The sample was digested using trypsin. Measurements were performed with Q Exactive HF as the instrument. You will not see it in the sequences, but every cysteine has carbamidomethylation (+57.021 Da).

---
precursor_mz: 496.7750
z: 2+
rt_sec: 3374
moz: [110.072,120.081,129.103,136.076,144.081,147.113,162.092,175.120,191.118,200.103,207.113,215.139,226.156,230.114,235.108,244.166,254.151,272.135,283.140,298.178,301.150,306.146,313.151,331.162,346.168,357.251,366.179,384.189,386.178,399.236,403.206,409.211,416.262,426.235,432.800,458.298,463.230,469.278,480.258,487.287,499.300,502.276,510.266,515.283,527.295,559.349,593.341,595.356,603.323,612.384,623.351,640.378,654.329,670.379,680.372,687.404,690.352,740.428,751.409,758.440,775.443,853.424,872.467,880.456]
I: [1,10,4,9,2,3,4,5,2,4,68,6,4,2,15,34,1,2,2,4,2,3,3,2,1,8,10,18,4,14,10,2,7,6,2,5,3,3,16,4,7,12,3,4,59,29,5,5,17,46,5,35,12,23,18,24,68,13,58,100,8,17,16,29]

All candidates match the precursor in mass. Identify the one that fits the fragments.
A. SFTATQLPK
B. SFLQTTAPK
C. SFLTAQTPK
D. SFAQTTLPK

(D)
Per candidate, the matched b and y ions number 5 for A, 4 for B, 4 for C and 9 for D.

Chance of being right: 0.99
What each peak is:
y(1) +K	147.113
y(2) +P	244.166
y(3) +L	357.251
y(4) +T	458.298
y(5) +T	559.349
y(6) +Q	687.404
y(7) +A	758.440
b(2) +SF	235.108
b(3) +A	306.146
y(1)-18	129.103
y(2)-18	226.156
y(6)-17	670.379
y(7)-18	740.428
a(2)	207.113
AQT-18 internal	283.140
AQT internal	301.150
QTT-18 internal	313.151
QTT internal	331.162
F immonium	120.081